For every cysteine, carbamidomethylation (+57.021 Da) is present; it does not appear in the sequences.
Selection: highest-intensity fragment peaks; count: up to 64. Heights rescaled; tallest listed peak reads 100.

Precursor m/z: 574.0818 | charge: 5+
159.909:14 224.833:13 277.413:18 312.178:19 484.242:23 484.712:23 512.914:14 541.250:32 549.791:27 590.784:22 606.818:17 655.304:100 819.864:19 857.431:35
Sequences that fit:
- DLAHCHAYLVEMSQLLQSMDVLHR (probable)
Monoisotopic mass: 2865.3724 Da
Mass error: +0.1 ppm
Bond coverage: 7 of 23
From protein: Oxysterol-binding protein-related protein 3 (OSBPL3, Q9H4L5)
Position in protein: 225-248
Organism: Homo sapiens
Fragment ions: y2 (312.178) | y8-H2O++ (484.242) | b8++ (484.712) | b9++ (541.250) | y9++ (549.791) | b10++ (590.784) | b11++ (655.304) | b14-NH3++ (819.864) | y7 (857.431)

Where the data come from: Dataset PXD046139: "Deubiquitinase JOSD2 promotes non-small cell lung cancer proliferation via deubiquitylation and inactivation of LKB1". The analysed material came from Homo sapiens. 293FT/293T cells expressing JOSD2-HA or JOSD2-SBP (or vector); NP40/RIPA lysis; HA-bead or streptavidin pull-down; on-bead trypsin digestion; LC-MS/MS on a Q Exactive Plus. Recorded for this sample: material: cell lysate affinity pull-down. Proteins were subjected to digestion with trypsin. Instrument: Q Exactive Plus, HCD.